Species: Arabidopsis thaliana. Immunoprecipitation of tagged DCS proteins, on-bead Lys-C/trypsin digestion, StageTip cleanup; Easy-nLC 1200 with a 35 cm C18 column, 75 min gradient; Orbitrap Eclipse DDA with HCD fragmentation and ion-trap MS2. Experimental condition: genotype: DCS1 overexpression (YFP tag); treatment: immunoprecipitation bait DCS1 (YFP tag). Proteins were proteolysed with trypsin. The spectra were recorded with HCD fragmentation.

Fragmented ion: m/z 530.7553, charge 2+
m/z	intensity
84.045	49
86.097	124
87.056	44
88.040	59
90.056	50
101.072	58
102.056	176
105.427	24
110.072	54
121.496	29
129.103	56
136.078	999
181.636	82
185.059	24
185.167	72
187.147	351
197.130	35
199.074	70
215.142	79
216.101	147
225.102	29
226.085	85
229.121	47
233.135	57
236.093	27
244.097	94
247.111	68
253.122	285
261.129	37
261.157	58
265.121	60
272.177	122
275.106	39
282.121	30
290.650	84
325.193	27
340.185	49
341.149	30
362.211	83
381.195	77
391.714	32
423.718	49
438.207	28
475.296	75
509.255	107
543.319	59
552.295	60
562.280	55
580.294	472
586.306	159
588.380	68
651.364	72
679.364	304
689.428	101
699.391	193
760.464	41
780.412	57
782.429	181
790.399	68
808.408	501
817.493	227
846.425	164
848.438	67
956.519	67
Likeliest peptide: HSGVGAAVEYA (confidence 99%)
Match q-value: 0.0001
Explained peaks: {"136.078": "immonium Y", "808.408": "b9", "580.294": "b7", "679.364": "b8", "253.122": "y2", "102.056": "immonium E", "509.255": "b6", "290.650": "b7 2+", "381.195": "b4", "651.364": "a8", "790.399": "b9-H2O", "552.295": "a7", "780.412": "a9", "562.280": "b7-H2O", "110.072": "immonium H", "90.056": "y1", "84.045": "immonium E-H2O", "340.185": "b8 2+", "229.121": "int. VE", "282.121": "b3", "225.102": "b2"}